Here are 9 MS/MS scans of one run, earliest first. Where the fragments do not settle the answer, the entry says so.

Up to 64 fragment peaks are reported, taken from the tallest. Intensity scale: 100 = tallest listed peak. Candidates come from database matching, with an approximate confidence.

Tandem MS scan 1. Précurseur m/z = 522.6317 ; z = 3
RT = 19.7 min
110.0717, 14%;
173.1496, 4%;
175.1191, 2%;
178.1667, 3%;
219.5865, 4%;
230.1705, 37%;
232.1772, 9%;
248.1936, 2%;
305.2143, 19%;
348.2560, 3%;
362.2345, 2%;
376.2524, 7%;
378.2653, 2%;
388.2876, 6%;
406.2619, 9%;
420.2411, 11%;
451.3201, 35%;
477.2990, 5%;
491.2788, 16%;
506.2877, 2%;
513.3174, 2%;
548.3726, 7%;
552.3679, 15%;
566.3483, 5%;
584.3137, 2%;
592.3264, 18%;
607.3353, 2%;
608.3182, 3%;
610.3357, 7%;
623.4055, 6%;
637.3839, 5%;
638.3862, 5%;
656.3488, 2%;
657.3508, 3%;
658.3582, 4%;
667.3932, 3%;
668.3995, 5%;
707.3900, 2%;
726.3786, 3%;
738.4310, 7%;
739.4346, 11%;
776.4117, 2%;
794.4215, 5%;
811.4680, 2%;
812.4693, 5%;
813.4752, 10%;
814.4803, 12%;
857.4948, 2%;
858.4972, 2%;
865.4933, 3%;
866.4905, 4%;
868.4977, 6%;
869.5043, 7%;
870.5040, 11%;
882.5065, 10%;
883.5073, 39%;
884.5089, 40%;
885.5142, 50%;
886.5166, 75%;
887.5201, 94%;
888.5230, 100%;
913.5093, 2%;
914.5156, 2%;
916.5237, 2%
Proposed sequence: (+304.21)-DSTVSHSPK(+304.21)
Confidence: 0.70
Lower-ranked matches: another sequence or form (0.30)
Measured neutral mass: 1564.873 Da
Interpreted peaks:
Imm-H: 110.0717
intact tag: 305.2143
b1+: 420.2411
y1+: 451.3201
y2+: 548.3726
b3+: 608.3182
b4+: 707.3900
b5-H2O+: 776.4117
b5+: 794.4215

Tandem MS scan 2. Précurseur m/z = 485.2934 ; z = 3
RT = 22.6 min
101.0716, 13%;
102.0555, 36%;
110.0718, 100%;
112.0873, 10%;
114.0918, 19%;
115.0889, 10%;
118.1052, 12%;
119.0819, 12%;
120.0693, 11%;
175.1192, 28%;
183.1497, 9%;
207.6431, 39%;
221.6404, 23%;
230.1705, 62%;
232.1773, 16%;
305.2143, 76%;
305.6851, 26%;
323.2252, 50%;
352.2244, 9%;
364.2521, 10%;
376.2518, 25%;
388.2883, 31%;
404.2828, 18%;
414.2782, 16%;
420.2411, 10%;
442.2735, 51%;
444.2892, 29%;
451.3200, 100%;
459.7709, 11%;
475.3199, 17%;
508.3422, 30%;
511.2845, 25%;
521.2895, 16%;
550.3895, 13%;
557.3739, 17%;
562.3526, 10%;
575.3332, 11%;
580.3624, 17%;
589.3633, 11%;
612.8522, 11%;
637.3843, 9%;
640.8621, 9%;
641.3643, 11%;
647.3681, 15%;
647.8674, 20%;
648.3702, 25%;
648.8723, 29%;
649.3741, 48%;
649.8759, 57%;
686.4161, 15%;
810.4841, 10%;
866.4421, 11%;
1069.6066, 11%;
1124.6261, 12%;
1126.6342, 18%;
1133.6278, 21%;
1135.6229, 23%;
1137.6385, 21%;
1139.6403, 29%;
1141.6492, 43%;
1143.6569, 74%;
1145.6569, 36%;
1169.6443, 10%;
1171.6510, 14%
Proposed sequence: (+304.21)-RLENEGK(+304.21)
Confidence: 0.65
Lower-ranked matches: another sequence or form (0.35)
Measured neutral mass: 1452.858 Da
Interpreted peaks:
Imm-E: 102.0555
Imm-R-NH3: 112.0873
intact tag: 305.2143
b3++: 352.2244
y1+: 451.3200
y2+: 508.3422
b2-NH3+: 557.3739
y3+: 637.3843
b3-NH3+: 686.4161

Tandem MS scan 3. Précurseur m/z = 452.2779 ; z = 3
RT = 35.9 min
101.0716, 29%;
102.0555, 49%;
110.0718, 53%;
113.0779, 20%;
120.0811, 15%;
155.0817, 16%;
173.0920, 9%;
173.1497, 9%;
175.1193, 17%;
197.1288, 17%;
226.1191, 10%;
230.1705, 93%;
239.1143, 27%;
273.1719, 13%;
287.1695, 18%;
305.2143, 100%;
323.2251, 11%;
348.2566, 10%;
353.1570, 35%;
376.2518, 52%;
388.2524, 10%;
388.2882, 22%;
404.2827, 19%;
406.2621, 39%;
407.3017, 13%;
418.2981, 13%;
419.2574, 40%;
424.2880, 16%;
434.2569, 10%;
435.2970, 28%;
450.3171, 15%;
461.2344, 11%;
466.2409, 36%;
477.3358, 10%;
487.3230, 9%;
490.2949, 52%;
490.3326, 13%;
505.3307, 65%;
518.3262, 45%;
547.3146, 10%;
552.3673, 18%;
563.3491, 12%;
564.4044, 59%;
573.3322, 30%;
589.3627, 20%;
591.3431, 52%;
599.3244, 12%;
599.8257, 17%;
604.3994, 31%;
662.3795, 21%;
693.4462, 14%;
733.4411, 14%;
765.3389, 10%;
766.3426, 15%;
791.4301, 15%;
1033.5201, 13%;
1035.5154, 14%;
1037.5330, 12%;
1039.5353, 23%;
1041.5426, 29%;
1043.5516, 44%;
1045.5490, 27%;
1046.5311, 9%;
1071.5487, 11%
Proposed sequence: (+304.21)-ANTAELK(+304.21)
Confidence: 0.70
Lower-ranked matches: another sequence or form (0.30)
Measured neutral mass: 1353.812 Da
Interpreted peaks:
Imm-E: 102.0555
intact tag: 305.2143
a1+: 348.2566
b1+: 376.2518
b2+: 490.2949
a3+: 563.3491
y2+: 564.4044
b3-H2O+: 573.3322
b3+: 591.3431
b4+: 662.3795
y3+: 693.4462
b5+: 791.4301

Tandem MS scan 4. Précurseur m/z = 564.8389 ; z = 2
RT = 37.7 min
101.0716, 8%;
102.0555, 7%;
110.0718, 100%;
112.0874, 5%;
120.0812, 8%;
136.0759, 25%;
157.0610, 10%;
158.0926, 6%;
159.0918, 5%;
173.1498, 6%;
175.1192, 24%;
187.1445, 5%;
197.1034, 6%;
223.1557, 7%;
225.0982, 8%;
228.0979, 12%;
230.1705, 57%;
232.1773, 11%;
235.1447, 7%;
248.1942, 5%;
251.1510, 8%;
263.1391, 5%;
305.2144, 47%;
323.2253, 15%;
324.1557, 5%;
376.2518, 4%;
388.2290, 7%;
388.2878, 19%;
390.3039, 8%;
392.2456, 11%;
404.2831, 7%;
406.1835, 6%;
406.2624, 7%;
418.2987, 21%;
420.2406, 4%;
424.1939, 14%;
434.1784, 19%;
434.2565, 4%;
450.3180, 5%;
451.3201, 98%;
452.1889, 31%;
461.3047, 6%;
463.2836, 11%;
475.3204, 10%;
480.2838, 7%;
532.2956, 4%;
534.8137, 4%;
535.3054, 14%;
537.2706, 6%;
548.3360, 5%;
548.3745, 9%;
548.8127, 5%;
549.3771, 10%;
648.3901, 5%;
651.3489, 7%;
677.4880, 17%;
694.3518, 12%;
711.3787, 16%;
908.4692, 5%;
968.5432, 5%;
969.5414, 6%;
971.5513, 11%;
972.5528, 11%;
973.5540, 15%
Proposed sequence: (+304.21)-LPPEVNR
Confidence: 0.65
Lower-ranked matches: another sequence or form (0.35)
Measured neutral mass: 1127.663 Da
Interpreted peaks:
Imm-E: 102.0555
Imm-R-NH3: 112.0874
y1-NH3+: 158.0926
y1+: 175.1192
intact tag: 305.2144
y3+: 388.2290
a1+: 390.3039
b1+: 418.2987
y6-NH3+: 694.3518
y6+: 711.3787

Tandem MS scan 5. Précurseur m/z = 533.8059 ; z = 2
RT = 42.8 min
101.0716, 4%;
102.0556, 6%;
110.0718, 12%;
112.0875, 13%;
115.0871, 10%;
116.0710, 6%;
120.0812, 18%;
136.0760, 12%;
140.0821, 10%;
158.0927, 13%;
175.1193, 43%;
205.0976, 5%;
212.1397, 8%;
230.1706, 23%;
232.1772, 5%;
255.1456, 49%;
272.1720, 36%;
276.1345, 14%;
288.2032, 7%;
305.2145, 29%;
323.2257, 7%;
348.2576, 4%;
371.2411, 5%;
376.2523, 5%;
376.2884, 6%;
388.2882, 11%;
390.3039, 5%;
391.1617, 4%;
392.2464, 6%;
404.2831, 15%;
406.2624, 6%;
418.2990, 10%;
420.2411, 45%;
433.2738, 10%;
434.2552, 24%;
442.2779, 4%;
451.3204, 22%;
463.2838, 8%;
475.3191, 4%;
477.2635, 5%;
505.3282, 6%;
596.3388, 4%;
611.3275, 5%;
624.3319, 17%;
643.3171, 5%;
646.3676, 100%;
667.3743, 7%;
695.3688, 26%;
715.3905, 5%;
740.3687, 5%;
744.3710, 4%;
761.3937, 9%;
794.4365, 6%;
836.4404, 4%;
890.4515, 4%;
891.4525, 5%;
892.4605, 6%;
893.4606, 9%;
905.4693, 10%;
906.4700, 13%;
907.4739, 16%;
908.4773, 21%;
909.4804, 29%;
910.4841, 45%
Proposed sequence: none found
Measured neutral mass: 1065.597 Da

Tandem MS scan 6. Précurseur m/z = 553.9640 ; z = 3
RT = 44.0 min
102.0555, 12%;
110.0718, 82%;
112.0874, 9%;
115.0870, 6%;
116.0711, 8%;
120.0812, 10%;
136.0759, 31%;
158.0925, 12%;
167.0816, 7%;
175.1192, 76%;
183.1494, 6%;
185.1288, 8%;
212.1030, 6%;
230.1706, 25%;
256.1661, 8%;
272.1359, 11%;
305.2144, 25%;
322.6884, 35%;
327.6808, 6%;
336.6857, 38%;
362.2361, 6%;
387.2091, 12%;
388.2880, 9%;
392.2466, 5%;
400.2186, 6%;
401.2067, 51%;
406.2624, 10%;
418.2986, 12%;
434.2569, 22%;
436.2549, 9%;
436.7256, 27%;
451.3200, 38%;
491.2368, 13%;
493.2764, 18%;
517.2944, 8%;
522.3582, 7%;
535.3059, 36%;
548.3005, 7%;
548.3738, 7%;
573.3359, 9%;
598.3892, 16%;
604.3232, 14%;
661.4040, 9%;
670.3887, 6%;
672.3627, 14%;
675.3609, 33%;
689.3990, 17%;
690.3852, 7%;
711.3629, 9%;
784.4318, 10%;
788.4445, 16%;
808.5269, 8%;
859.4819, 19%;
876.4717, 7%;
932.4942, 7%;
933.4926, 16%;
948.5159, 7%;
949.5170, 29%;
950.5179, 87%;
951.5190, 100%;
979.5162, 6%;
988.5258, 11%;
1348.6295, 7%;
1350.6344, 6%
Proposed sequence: (+304.21)-ETHEAIAIAMNR
Confidence: 0.99
PTMs: a TMTpro tag on the N-terminus
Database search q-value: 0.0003
Measured neutral mass: 1658.870 Da
Interpreted peaks:
Imm-E: 102.0555
Imm-H: 110.0718
Imm-R-NH3: 112.0874
y1-NH3+: 158.0925
y1+: 175.1192
internal AI: 185.1288
internal AIA: 256.1661
y2-NH3+: 272.1359
intact tag: 305.2144
b3-H2O++: 327.6808
b3++: 336.6857
internal AIAM: 387.2091
b4++: 401.2067
a1+: 406.2624
b1+: 434.2569
b5++: 436.7256
y4+: 491.2368
b2-H2O+: 517.2944
b2+: 535.3059
y5+: 604.3232
b3+: 672.3627
y6+: 675.3609
y7+: 788.4445
y8+: 859.4819
y9+: 988.5258

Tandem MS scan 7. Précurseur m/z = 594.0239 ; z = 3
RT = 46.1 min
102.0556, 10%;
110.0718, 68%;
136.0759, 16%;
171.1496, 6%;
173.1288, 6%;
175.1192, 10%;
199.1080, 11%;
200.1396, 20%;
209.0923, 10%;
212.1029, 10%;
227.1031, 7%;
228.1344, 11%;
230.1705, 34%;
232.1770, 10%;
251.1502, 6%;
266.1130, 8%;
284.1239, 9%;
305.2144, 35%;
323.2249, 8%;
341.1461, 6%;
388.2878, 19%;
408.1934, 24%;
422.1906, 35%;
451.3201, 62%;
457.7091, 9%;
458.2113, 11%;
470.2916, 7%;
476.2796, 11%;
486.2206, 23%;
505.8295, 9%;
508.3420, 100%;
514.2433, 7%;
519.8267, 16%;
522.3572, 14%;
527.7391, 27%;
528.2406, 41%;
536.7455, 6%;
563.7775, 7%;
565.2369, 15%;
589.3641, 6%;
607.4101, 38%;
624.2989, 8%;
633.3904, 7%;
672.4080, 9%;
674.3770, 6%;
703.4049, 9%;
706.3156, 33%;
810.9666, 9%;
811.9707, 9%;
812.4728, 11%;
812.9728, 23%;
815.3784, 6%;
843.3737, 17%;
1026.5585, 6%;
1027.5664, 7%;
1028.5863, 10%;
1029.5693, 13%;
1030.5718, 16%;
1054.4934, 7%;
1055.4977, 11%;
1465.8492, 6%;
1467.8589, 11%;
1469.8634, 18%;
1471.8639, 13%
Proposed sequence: (+304.21)-GNINIEEVRK(+304.21)
Confidence: 0.70
Lower-ranked matches: another sequence or form (0.30)
Measured neutral mass: 1779.050 Da
Interpreted peaks:
Imm-E: 102.0556
intact tag: 305.2144
y1+: 451.3201
b2+: 476.2796
b3+: 589.3641
b4+: 703.4049

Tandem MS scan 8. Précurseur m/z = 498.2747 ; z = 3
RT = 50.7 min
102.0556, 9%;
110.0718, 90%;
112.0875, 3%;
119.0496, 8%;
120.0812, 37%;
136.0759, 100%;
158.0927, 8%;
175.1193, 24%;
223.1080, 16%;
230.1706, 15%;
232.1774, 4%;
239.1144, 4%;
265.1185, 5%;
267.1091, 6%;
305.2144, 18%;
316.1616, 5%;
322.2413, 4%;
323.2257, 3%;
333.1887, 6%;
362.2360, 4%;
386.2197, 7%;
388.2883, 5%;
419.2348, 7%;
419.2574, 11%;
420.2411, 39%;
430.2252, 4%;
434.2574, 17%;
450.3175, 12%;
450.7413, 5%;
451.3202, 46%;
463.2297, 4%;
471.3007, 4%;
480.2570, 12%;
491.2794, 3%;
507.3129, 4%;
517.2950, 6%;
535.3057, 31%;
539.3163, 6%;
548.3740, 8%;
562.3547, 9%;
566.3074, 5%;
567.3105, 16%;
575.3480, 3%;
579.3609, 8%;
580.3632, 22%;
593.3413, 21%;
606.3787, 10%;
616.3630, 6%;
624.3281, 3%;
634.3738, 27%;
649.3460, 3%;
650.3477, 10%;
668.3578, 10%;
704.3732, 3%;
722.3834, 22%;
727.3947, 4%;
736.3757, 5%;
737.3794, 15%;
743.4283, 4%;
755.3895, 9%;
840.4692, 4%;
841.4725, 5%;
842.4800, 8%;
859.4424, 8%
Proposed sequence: (+304.21)-ETVHELFGTR
Confidence: 0.99
PTMs: a TMTpro tag on the N-terminus
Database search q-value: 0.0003
Measured neutral mass: 1491.802 Da
Interpreted peaks:
Imm-E: 102.0556
Imm-H: 110.0718
Imm-R-NH3: 112.0875
Imm-F: 120.0812
y1-NH3+: 158.0927
y1+: 175.1193
internal HE-CO: 239.1144
internal HE: 267.1091
intact tag: 305.2144
y3-NH3+: 316.1616
y3+: 333.1887
b4++: 386.2197
y7++: 430.2252
b1+: 434.2574
b5++: 450.7413
y4-NH3+: 463.2297
y4+: 480.2570
a2+: 507.3129
b2-H2O+: 517.2950
b2+: 535.3057
y5+: 593.3413
a3+: 606.3787
b3-H2O+: 616.3630
b3+: 634.3738
y6-H2O+: 704.3732
y6+: 722.3834
y7+: 859.4424

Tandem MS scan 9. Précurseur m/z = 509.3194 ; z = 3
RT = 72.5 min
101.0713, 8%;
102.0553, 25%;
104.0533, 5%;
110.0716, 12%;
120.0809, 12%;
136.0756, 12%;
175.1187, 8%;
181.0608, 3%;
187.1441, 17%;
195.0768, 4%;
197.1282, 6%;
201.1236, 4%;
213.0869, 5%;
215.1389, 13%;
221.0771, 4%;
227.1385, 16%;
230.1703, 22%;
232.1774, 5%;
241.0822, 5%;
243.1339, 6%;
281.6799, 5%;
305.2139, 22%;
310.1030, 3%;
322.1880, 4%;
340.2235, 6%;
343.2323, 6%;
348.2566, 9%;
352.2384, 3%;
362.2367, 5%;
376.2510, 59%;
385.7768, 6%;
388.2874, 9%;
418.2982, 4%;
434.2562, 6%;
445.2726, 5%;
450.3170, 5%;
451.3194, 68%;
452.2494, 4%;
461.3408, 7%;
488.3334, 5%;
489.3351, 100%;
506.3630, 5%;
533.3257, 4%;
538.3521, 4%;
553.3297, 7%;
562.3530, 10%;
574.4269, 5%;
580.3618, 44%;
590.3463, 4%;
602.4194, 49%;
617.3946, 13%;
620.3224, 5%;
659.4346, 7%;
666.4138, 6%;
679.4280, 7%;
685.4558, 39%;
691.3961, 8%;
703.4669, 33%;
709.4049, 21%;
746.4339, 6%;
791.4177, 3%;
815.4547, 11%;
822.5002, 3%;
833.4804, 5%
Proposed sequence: (+304.21)-ALLTLEEK(+304.21) isolated at M+1
Confidence: 0.90
PTMs: a TMTpro tag on the N-terminus and a TMTpro tag on K8
Measured neutral mass: 1524.936 Da (M+1 peak)
Interpreted peaks:
Imm-E: 102.0553
internal LT-CO: 187.1441
internal LT-H2O: 197.1282
internal LT: 215.1389
internal LE: 243.1339
y2-H2O++: 281.6799
intact tag: 305.2139
a1+: 348.2566
b1+: 376.2510
y1+: 451.3194
a2+: 461.3408
b2+: 489.3351
y2-H2O+: 562.3530
a3+: 574.4269
y2+: 580.3618
b3+: 602.4194
b4-H2O+: 685.4558
y3-H2O+: 691.3961
b4+: 703.4669
y3+: 709.4049

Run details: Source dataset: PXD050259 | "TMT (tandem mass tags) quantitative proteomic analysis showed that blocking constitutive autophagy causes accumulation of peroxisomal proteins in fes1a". The sample was sourced from Arabidopsis thaliana. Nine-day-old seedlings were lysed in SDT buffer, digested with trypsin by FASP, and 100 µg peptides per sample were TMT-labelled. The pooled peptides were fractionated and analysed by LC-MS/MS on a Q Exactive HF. The sample: material: seedlings; medium: MS solid medium. The sample was digested using trypsin. The fragmentation method was HCD, and the measurements were made on Q Exactive HF.